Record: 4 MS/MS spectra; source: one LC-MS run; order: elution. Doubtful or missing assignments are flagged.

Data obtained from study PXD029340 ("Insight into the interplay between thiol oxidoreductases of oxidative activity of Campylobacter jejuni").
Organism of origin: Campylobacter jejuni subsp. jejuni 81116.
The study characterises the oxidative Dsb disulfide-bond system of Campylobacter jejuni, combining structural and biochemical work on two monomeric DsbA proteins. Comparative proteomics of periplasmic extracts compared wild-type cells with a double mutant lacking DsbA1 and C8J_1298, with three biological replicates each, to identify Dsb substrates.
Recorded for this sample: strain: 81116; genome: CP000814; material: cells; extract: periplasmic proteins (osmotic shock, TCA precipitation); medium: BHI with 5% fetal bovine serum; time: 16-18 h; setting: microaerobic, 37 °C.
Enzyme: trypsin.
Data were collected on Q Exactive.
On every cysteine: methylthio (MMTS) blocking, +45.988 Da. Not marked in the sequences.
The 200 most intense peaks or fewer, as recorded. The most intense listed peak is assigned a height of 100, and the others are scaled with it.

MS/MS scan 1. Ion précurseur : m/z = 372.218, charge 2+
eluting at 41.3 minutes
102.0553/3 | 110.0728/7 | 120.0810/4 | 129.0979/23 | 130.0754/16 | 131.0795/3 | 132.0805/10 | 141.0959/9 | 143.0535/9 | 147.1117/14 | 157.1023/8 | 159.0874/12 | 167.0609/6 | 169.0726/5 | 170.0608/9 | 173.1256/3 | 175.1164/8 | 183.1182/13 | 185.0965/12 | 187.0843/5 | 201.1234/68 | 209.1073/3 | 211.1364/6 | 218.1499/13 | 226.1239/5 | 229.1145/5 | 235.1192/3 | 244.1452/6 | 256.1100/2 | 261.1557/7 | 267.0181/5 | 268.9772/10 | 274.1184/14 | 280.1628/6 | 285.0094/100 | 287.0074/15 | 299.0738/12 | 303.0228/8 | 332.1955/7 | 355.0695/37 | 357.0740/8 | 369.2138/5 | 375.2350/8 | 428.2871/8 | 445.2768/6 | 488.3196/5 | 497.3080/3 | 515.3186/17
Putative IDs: {"DISPLAK": "80%"}
Precursor neutral mass: 742.421 Da
Annotated peaks:
* 147.1117 = y1
* 218.1499 = y2
* 428.2871 = y4
* 515.3186 = y5
* 497.3080 = y5-H2O
* 201.1234 = a2
* 369.2138 = int(SPLA)

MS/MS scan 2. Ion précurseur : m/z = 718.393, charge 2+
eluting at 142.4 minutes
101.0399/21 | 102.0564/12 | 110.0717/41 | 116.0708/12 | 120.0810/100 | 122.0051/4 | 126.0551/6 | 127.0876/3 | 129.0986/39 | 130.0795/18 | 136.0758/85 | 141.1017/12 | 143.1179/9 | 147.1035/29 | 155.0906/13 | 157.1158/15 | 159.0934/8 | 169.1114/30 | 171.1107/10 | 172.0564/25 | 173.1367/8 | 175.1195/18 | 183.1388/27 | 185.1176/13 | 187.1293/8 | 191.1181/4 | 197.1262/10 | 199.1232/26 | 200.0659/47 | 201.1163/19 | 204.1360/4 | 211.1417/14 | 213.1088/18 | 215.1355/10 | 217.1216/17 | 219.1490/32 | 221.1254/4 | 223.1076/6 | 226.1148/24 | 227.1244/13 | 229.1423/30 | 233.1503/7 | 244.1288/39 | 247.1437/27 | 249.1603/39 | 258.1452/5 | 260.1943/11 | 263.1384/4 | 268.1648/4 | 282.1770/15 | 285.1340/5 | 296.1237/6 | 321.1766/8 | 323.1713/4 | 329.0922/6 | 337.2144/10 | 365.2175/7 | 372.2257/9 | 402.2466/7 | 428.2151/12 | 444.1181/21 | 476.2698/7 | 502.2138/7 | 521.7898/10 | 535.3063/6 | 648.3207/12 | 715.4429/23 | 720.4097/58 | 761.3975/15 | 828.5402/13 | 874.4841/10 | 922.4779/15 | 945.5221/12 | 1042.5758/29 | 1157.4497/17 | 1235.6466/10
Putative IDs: {"VFFPALLGDTDIK": "99%"}
Mods: none
Theoretical neutral mass: 1434.7759 Da
Precursor neutral mass: 1434.771 Da
Stretches of unproven order: V1-F2, G8-D9, T10-D11, I12-K13
Annotated peaks:
* 260.1943 = y2
* 476.2698 = y4
* 648.3207 = y6
* 761.3975 = y7
* 874.4841 = y8
* 945.5221 = y9
* 1042.5758 = y10
* 521.7898 = y10(2+)
* 247.1437 = b2
* 219.1490 = a2
* 120.0810 = imm F

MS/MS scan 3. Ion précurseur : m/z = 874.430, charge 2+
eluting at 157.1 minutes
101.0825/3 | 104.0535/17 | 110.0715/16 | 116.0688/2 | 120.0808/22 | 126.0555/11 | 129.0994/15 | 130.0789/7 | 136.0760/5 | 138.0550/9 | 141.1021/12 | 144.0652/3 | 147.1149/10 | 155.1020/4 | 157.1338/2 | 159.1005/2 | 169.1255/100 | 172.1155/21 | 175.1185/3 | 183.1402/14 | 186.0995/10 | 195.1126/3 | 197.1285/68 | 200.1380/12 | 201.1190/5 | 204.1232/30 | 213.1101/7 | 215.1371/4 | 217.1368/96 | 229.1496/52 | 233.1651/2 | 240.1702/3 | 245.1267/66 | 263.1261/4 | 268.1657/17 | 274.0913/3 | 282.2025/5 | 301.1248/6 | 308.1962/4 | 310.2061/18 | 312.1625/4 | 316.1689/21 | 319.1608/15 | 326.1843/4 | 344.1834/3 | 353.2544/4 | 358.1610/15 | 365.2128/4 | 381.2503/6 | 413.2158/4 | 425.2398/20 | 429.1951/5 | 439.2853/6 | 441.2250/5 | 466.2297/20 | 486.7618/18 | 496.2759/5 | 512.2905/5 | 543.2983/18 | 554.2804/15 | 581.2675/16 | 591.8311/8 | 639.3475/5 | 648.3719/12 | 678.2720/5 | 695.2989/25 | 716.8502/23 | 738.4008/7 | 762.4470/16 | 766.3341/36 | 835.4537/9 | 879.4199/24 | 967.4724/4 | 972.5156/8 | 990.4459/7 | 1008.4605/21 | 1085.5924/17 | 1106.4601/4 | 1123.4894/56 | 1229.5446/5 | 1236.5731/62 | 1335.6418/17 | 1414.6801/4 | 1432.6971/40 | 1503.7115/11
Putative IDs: {"MLAPVIDELANDFDGK": "99%"}
Mods: none
Theoretical neutral mass: 1746.8498 Da
Precursor neutral mass: 1746.845 Da
Stretches of unproven order: M1-A3, N11-D12, D14-G15
Annotated peaks:
* 147.1149 = y1
* 319.1608 = y3
* 466.2297 = y4
* 695.2989 = y6
* 766.3341 = y7
* 879.4199 = y8
* 1008.4605 = y9
* 1123.4894 = y10
* 1236.5731 = y11
* 1335.6418 = y12
* 1432.6971 = y13
* 716.8502 = y13(2+)
* 316.1689 = b3
* 512.2905 = b5
* 678.2720 = y6-NH3
* 990.4459 = y9-H2O
* 1106.4601 = y10-NH3
* 1414.6801 = y13-H2O
* 217.1368 = a2
* 197.1285 = int(PV)
* 268.1657 = int(APV)
* 358.1610 = int(IDE)
* 381.2503 = int(LAPV)
* 425.2398 = int(PVID)
* 429.1951 = int(DELA)
* 554.2804 = int(PVIDE)
* 104.0535 = imm M
* 120.0808 = imm F

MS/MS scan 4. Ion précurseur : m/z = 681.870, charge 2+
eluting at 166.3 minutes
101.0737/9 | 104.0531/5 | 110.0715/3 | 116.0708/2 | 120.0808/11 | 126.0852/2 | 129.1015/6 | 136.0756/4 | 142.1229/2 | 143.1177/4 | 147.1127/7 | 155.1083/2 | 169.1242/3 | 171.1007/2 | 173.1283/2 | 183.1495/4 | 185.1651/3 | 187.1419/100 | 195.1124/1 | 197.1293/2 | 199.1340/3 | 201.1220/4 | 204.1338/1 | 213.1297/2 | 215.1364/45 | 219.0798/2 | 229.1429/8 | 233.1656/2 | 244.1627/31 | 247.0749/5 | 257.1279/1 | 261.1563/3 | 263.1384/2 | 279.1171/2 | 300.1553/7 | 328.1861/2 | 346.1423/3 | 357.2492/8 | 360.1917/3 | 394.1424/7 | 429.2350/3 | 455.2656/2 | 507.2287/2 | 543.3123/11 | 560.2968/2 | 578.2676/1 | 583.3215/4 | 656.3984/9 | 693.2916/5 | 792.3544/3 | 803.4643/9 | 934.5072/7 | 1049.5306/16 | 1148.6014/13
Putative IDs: {"TLVDMFLGELPK": "50%", "TLVDMFLGEIPK": "50%"}
Leucine and isoleucine cannot be told apart here.
Precursor neutral mass: 1361.725 Da
Annotated peaks under the best match:
* 147.1127 = y1
* 244.1627 = y2
* 357.2492 = y3
* 543.3123 = y5
* 656.3984 = y6
* 803.4643 = y7
* 934.5072 = y8
* 1049.5306 = y9
* 1148.6014 = y10
* 215.1364 = b2
* 429.2350 = b4
* 129.1015 = y1-H2O
* 197.1293 = b2-H2O
* 187.1419 = a2
* 219.0798 = int(DM-CO)
* 247.0749 = int(DM)
* 279.1171 = int(MF)
* 300.1553 = int(LGE)
* 328.1861 = int(LVD)
* 346.1423 = int(VDM)
* 394.1424 = int(DMF)
* 507.2287 = int(DMFL)
* 104.0531 = imm M
* 120.0808 = imm F